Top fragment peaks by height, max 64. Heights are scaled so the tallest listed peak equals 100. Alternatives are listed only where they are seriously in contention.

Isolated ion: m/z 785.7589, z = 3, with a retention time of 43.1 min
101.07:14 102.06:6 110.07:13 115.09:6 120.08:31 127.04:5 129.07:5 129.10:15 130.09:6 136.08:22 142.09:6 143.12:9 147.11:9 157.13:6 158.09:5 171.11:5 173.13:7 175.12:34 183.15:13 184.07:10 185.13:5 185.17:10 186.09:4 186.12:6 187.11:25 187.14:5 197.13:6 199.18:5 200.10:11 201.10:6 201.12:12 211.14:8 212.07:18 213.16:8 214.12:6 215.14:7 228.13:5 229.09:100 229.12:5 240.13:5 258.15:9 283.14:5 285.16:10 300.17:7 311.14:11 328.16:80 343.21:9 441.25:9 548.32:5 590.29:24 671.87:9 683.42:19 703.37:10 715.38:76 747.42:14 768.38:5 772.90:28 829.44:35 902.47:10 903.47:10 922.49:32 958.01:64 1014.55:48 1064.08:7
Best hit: NNVIAK[Carboxymethyl]LDSPAQELTFGRPAR, probability 75%; alternatively something else, probability 25%
Neutral mass: 2354.255 Da
Explained peaks:
175.12 → y1 +R
343.21 → y3 +PA
671.87 → y12 2+
715.38 → y13 2+ +S
772.90 → y14 2+ +D
829.44 → y15 2+ +L
922.49 → y16 2+ +K[Carboxymethyl]
958.01 → y17 2+ +A
1014.55 → y18 2+ +I
1064.08 → y19 2+ +V
229.09 → b2 +NN
328.16 → b3 +V
441.25 → b4 +I
158.09 → y1-NH3
212.07 → b2-NH3
311.14 → b3-NH3
201.10 → a2
300.17 → a3
157.13 → int IA-CO
185.13 → int IA
185.17 → int VI-CO
186.12 → int NV-CO
187.14 → int LT-CO
197.13 → int LT-H2O
200.10 → int AQ
201.12 → int LD-CO
213.16 → int VI
214.12 → int NV
215.14 → int LT
229.12 → int LD
258.15 → int AK[Carboxymethyl]
101.07 → Q immonium
102.06 → E immonium
120.08 → F immonium

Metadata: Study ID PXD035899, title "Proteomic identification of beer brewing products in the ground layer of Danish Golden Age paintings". Sample details: material: painting ground layer (canvas). Digestion of the proteins employed trypsin. Instrument: Q Exactive HF (fragmentation by HCD).